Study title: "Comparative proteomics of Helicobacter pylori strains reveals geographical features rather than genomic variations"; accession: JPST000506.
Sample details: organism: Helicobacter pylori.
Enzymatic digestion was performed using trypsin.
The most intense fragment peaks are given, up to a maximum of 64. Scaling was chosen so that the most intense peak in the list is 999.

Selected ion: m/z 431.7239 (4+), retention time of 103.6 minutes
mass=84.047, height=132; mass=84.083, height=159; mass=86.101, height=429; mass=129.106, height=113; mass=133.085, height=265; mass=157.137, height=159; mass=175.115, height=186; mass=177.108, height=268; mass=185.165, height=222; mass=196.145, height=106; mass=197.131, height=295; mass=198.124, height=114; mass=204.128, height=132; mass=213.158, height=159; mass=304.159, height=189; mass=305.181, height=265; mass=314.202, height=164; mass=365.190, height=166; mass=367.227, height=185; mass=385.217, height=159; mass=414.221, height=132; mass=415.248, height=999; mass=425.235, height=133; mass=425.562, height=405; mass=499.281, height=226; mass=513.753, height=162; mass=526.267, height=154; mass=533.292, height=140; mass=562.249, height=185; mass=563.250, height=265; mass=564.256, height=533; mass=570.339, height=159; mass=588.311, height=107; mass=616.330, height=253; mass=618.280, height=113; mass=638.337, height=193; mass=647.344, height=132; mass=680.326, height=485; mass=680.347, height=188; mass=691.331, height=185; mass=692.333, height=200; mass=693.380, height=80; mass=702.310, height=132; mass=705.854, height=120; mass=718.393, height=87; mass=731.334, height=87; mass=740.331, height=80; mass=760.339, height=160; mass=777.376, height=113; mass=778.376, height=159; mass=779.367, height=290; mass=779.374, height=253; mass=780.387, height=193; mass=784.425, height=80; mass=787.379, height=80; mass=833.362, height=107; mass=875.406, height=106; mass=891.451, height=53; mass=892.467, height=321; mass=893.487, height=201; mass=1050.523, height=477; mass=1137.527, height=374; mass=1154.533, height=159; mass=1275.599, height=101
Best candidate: IVATNAQNQHNLDTGK (0.60)
Observed mass: 1722.866 Da
Peak annotations: 185.165 is a2; 213.158 is b2; 305.181 is y3; 367.227 is b4-18; 499.281 is b5; 513.753 is y9^2; 533.292 is y5; 647.344 is y6; 780.387 is b15-18^2; 1137.527 is y10-17; 1154.533 is y10